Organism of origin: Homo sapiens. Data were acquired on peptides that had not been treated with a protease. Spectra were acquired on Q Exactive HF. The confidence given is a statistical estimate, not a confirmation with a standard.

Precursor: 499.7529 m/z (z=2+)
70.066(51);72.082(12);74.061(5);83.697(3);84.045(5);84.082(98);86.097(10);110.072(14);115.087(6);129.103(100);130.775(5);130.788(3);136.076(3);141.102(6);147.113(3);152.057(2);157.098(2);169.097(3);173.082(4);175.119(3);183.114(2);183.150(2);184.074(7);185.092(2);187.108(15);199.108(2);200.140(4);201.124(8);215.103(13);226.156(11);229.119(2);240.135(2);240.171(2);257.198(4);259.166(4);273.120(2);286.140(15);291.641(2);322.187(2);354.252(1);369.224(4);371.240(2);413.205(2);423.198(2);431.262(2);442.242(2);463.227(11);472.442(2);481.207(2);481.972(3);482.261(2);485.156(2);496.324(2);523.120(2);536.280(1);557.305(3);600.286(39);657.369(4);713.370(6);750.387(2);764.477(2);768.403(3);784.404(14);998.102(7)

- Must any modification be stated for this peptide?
  None to report.

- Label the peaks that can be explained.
  immonium V 72.082, immonium L/I 86.097, immonium H 110.072, y1 175.119, a2 187.108, b2 215.103, b3 286.140, y5-H2O++ 291.641, int. AIH 322.187, y8++ 442.242, y4 463.227, b5 536.280, y5 600.286, y6 713.370, y7 784.404

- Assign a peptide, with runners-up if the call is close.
    DVAIHSNSR (prob. 99%)

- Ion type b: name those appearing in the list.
  b2, b3 and b5.

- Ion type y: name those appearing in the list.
  y1, y4, y5, y6, y7 and y8.